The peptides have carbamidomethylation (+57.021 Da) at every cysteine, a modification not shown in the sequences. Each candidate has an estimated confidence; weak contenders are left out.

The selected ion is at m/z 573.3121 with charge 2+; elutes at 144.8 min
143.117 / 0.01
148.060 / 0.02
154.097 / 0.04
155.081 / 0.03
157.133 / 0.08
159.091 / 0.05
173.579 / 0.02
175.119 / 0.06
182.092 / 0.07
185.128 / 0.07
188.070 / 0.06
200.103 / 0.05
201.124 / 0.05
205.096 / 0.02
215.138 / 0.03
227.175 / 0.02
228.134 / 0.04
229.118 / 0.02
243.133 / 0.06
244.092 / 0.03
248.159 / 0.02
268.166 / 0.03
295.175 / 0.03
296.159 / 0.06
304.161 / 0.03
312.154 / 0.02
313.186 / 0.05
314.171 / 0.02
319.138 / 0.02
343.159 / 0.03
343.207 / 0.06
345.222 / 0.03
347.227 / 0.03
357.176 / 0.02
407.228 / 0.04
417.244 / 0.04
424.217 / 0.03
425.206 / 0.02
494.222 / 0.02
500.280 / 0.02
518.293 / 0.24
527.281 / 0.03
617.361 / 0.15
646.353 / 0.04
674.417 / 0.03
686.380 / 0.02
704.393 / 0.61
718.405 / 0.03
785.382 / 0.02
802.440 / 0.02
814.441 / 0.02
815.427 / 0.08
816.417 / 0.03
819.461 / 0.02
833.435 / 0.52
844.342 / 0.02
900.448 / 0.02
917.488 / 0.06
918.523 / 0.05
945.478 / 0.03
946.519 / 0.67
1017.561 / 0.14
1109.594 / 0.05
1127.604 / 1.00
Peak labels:
y1: 175.119
y2: 304.161
y3: 417.244
y4: 518.293
y5: 617.361
y6: 704.393
y7: 833.435
y8: 946.519
y9: 1017.561
b2: 200.103
b3: 313.186
y4-18: 500.280
y6-18: 686.380
y7-18: 815.427
b2-18: 182.092
b3-18: 295.175
b3-17: 296.159
b4-18: 424.217
b4-17: 425.206
internal-AL-28: 157.133
internal-AL: 185.128
internal-VT: 201.124
internal-TL: 215.138
internal-LE: 243.133
internal-ALE: 314.171
Proposed sequence: QALESVTLER
Confidence: 0.99
Calculated monoisotopic mass: 1144.6088 Da | Mass error: +0.7 ppm | Share of listed intensity explained: 60% | Cleavages seen: 9 of 9 | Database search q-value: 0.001 | Observed mass: 1144.610 Da

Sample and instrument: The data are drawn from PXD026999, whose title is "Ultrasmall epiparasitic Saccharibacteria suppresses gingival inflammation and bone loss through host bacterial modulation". Species of origin: Schaalia odontolytica. Sample details: material: cell wall; medium: brain heart infusion (BHI) broth; time: 24 h growth; extract: mutanolysin-released cell wall proteins. Digested with trypsin. The data come from Orbitrap Fusion.